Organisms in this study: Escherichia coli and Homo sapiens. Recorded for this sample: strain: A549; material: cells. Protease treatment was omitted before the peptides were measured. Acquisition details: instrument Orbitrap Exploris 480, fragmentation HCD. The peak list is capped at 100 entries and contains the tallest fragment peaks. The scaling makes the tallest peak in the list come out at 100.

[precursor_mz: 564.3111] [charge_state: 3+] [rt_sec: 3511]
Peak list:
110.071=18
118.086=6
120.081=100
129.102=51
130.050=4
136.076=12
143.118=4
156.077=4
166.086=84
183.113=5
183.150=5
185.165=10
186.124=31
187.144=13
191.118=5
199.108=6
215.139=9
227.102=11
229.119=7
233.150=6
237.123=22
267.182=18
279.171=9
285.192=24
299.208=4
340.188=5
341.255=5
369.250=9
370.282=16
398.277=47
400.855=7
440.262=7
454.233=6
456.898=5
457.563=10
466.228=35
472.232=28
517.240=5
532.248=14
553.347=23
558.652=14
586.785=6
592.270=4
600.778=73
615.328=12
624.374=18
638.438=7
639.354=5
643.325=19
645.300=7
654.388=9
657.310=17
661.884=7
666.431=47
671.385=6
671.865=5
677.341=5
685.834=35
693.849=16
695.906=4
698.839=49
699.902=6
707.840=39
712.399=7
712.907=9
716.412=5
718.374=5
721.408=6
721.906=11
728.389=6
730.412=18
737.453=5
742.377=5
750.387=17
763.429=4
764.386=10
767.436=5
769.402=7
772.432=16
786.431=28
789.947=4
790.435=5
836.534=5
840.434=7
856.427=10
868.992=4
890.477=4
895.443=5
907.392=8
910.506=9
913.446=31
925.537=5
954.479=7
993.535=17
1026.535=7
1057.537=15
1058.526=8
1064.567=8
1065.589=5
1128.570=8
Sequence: GKVIPELNGKLTGM[Oxidation]AF - 50% or GKVLPELNGKLTGM[Oxidation]AF - 50%
The sequence fits with Ile and with Leu.
Observed mass: 1689.911 Da
Identified fragments (top candidate): y1 (166.086) | y2 (237.123) | y8 (840.434) | y9 (954.479) | b2 (186.124) | b3 (285.192) | b4 (398.277) | b6 (624.374) | b7 (737.453) | b13(2+) (654.388) | b15(2+) (763.429) | y9-64 (890.477) | b3-18 (267.182) | a4 (370.282) | int. GKL (299.208) | int. IPE (340.188) | int. KVI (341.255) | int. PELN (454.233) | immonium F (120.081)